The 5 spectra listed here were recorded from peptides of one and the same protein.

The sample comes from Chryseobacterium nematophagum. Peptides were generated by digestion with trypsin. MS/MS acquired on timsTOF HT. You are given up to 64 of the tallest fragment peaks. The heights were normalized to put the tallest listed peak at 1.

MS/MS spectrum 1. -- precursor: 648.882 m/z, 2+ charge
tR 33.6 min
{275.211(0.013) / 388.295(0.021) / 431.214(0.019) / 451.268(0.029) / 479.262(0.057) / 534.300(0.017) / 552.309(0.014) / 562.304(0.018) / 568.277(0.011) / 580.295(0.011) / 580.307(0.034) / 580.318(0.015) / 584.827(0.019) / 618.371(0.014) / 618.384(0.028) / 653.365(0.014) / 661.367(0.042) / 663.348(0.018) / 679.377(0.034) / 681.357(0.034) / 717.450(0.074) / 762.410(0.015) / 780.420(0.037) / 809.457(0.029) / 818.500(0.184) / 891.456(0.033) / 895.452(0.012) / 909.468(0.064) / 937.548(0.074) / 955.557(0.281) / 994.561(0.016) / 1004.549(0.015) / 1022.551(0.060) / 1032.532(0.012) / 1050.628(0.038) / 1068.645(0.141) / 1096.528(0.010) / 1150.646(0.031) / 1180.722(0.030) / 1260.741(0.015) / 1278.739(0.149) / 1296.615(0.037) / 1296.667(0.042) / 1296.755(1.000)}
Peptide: DIIHTVTELKK
Reliability: very strong, 99%
Marked peaks: 275.211 is y2, 388.295 is y3, 618.384 is y5, 717.450 is y6, 818.500 is y7, 955.557 is y8, 1068.645 is y9, 479.262 is b4, 580.307 is b5, 679.377 is b6, 780.420 is b7, 909.468 is b8, 1022.551 is b9, 1150.646 is b10, 937.548 is y8-H2O, 1050.628 is y9-H2O, 562.304 is b5-H2O, 661.367 is b6-H2O, 762.410 is b7-H2O, 891.456 is b8-H2O, 1004.549 is b9-H2O, 451.268 is a4, 994.561 is a9, 1296.755 is p, 431.214 is int. TVTE

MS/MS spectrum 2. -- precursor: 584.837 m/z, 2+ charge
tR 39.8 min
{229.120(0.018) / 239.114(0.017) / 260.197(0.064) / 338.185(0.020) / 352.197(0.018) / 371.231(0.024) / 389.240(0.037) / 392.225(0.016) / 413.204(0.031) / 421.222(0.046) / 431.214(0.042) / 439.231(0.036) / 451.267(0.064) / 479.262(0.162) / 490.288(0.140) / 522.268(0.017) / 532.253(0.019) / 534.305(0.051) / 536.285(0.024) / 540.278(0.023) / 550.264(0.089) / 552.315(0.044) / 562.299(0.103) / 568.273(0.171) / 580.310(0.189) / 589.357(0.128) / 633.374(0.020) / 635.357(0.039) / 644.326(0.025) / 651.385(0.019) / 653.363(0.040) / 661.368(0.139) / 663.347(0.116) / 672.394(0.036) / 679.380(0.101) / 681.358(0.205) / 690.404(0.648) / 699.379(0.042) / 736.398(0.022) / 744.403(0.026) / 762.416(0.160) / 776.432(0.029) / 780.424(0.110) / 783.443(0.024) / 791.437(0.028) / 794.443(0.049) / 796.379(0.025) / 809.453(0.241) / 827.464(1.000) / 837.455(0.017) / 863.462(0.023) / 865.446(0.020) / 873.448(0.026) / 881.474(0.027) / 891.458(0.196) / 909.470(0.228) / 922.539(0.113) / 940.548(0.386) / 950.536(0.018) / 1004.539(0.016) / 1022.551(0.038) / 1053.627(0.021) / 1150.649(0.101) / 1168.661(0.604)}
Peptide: DIIHTVTELK
Reliability: very strong, 99%
Marked peaks: 260.197 is y2, 389.240 is y3, 490.288 is y4, 589.357 is y5, 690.404 is y6, 827.464 is y7, 940.548 is y8, 1053.627 is y9, 229.120 is b2, 479.262 is b4, 580.310 is b5, 679.380 is b6, 780.424 is b7, 909.470 is b8, 1022.551 is b9, 371.231 is y3-H2O, 672.394 is y6-H2O, 809.453 is y7-H2O, 922.539 is y8-H2O, 562.299 is b5-H2O, 661.368 is b6-H2O, 762.416 is b7-H2O, 891.458 is b8-H2O, 1004.539 is b9-H2O, 451.267 is a4, 552.315 is a5, 651.385 is a6, 881.474 is a8, 1168.661 is p, 239.114 is int. HT, 338.185 is int. HTV, 352.197 is int. IHT, 431.214 is int. TVTE, 439.231 is int. HTVT

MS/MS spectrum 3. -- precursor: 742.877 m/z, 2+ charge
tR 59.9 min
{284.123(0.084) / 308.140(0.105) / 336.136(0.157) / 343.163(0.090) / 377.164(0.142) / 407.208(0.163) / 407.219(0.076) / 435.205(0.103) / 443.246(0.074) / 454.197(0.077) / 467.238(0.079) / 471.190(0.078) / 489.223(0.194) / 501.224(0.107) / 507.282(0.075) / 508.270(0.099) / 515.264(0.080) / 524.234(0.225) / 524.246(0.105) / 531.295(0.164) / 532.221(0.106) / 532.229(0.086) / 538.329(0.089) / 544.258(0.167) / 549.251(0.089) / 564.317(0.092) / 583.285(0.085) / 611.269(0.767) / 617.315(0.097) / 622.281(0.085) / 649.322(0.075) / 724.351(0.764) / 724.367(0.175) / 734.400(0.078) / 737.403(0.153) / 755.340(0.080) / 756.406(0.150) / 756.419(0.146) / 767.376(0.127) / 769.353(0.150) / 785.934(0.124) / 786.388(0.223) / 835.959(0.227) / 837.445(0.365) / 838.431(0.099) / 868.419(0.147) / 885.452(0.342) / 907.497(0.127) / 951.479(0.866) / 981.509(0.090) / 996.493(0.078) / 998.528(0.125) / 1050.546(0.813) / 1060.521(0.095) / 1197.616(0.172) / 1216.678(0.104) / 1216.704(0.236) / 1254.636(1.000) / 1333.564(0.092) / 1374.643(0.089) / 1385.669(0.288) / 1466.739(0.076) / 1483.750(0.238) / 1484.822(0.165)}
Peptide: VMGFVNILSFDDK
Reliability: very strong, 99%
Marked peaks: 377.164 is y3, 524.234 is y4, 611.269 is y5, 724.351 is y6, 837.445 is y7, 951.479 is y8, 1050.546 is y9, 1197.616 is y10, 1254.636 is y11, 1385.669 is y12, 435.205 is b4, 467.238 is y8-H2O²⁺, 407.208 is a4, 336.136 is int. MGF

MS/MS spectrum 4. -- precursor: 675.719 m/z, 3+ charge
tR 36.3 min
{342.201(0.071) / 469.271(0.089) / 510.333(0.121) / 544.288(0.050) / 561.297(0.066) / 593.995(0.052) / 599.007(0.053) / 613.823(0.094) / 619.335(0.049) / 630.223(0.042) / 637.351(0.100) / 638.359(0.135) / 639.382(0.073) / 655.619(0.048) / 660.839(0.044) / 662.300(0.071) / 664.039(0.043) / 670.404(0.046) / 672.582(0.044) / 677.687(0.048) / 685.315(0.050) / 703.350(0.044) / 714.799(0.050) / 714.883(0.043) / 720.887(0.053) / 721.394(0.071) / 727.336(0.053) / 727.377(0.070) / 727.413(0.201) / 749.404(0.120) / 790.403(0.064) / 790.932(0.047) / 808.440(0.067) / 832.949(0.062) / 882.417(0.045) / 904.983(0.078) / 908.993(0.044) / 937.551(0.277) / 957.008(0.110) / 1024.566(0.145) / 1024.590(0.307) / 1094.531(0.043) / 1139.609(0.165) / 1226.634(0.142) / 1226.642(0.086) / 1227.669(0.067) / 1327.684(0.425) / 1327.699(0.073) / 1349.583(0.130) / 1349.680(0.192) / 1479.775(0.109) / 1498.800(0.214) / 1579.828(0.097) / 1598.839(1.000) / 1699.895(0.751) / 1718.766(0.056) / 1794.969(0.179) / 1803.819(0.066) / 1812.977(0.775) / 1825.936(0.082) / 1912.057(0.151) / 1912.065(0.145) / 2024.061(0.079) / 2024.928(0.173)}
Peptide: LVLTTGLTSDSPISEHVKK
Reliability: very strong, 99%
Marked peaks: 727.413 is y6, 937.551 is y8, 469.271 is y8²⁺, 1024.590 is y9, 1139.609 is y10, 1226.634 is y11, 613.823 is y11²⁺, 1327.684 is y12, 720.887 is y13²⁺, 749.404 is y14²⁺, 1598.839 is y15, 1699.895 is y16, 1812.977 is y17, 1912.057 is y18, 561.297 is y10-H2O²⁺, 1479.775 is y14-H2O, 790.932 is y15-H2O²⁺, 1794.969 is y17-H2O, 510.333 is b5-H2O, 721.394 is y13²⁺+i

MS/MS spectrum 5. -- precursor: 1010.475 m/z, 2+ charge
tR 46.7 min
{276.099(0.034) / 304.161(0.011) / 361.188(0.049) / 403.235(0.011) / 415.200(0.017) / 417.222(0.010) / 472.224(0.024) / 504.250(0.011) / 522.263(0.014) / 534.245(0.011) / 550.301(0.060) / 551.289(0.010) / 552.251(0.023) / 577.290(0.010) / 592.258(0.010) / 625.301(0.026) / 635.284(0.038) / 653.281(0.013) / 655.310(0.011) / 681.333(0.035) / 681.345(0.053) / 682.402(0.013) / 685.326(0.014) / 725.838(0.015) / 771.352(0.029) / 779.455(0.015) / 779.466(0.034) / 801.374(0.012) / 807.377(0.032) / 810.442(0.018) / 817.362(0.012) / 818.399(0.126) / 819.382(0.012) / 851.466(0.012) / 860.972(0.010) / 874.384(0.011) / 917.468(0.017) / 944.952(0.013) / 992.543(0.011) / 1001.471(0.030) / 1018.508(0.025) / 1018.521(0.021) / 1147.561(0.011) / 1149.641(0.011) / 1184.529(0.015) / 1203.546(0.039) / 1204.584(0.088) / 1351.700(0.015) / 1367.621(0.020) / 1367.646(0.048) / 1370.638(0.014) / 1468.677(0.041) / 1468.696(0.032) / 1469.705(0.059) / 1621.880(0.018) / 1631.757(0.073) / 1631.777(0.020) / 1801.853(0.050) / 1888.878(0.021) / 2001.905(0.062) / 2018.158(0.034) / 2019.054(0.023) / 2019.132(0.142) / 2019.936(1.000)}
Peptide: MSGIYTYGETVHMFVER
Reliability: very strong, 99%
Marked peaks: 304.161 is y2, 403.235 is y3, 550.301 is y4, 681.345 is y5, 818.399 is y6, 917.468 is y7, 1018.508 is y8, 1147.561 is y9, 1204.584 is y10, 1367.646 is y11, 1468.696 is y12, 1631.757 is y13, 1801.853 is y15, 1888.878 is y16, 944.952 is y16²⁺, 276.099 is b3, 552.251 is b5, 801.374 is y6-NH3, 725.838 is y12-H2O²⁺, 807.377 is y13-H2O²⁺, 534.245 is b5-H2O, 635.284 is b6-H2O, 1184.529 is b11-H2O, 1001.471 is p-H2O²⁺, 2019.936 is p

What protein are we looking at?
4-hydroxyphenylpyruvate dioxygenase (hppD, A0A3M7THX7).

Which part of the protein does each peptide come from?
LVLTTGLTSDSPISEHVKK (72-90), MSGIYTYGETVHMFVER (135-151), VMGFVNILSFDDK (201-213), DIIHTVTELK (271-280), DIIHTVTELKK (271-281).

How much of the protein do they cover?
60 of 376 residues (16%).